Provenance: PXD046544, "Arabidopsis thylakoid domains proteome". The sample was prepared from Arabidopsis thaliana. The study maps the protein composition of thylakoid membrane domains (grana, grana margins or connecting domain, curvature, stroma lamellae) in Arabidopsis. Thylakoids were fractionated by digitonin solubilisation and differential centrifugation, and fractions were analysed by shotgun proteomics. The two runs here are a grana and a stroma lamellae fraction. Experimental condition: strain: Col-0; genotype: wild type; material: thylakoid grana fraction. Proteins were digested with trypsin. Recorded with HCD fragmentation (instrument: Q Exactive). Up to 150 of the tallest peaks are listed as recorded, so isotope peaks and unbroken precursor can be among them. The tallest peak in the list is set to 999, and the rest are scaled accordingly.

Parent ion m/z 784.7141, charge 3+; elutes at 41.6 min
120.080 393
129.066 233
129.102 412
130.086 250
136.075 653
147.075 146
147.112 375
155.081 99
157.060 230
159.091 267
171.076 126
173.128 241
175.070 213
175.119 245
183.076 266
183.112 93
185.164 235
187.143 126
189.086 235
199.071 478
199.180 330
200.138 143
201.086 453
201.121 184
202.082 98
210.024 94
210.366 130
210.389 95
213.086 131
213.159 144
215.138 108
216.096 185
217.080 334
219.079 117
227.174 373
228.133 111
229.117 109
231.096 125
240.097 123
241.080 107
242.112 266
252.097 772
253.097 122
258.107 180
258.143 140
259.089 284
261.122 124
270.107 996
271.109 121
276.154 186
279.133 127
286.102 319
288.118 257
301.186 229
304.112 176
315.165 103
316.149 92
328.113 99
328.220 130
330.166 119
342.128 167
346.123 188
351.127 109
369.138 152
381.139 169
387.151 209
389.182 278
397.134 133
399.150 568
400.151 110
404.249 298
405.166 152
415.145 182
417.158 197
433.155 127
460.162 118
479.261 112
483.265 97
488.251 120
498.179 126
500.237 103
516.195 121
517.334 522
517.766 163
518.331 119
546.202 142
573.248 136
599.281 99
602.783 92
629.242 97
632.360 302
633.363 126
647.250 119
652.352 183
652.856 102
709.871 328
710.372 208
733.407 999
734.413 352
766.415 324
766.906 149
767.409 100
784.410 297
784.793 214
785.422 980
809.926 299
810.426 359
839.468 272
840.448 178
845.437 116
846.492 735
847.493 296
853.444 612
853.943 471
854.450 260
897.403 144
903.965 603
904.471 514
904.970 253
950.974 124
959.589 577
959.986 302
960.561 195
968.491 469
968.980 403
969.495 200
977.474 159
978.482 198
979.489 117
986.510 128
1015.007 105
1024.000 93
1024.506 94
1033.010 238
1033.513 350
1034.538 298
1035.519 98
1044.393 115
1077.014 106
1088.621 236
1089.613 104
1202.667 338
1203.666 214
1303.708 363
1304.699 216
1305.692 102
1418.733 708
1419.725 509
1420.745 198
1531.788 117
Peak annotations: y1 at 147.112; y2 at 276.154; y3 at 404.249; y4 at 517.334; y5 at 632.360; y6 at 733.407; y7 at 846.492; y9 at 1088.621; y10 at 1202.667; y11 at 1303.708; y11^2 at 652.352; y12 at 1418.733; y12^2 at 709.871; y13^2 at 766.415; y14^2 at 809.926; y15^2 at 853.444; y16^2 at 903.965; y17^2 at 968.491; y18^2 at 1033.010; b2 at 201.086; b3 at 288.118; b4 at 417.158; b5 at 546.202; b6 at 647.250; y1-18 at 129.102; y1-17 at 130.086; y2-18 at 258.143; y17-17^2 at 959.986; y18-18^2 at 1024.000; b2-18 at 183.076; b3-18 at 270.107; b4-18 at 399.150; b6-18 at 629.242; internal SS-28 at 147.075; internal SS-18 at 157.060; internal TS-18 at 171.076; internal SI-28 at 173.128; internal SS at 175.070; internal SI-18 at 183.112; internal IT-28 at 187.143; internal TS at 189.086; internal SE-18 at 199.071; internal LI-28 at 199.180; internal SI at 201.121; internal ET-18 at 213.086; internal IT at 215.138; internal TN at 216.096; internal SE at 217.080; internal LI at 227.174; internal ID at 229.117; internal ET at 231.096; internal EE-18 at 241.080; internal EE at 259.089; internal SSE-18 at 286.102; internal SSE at 304.112; internal SID at 316.149; internal SEE-18 at 328.113; internal LIT at 328.220; internal IDT at 330.166; internal SEE at 346.123; internal SSEE at 433.155; b3-18+i at 271.109; b4-18+i at 400.151; y5+i at 633.363; y11^2+i at 652.856; y12^2+i at 710.372; y6+i at 734.413; y14^2+i at 810.426; y7+i at 847.493; y15^2+i at 853.943; y15^2+2i at 854.450; y16^2+i at 904.471; y16^2+2i at 904.970; y18-18^2+i at 1024.506; y18^2+i at 1033.513; y10+i at 1203.666; y12+i at 1419.725
Rank 1: (ac)-ASSEETSSIDTNELITDLKEK
Match confidence: 90%
Alternatives: -
Modified residues: acetylation on the N-terminus
Chemical formula: C97H162N24O43
Calculated monoisotopic mass: 2351.1228 Da
Mass error: -1.0 ppm
Bond coverage: 18 of 20
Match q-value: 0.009
Measured neutral mass: 2351.120 Da
Residues whose order the peaks leave open: A1-S2, E13-L14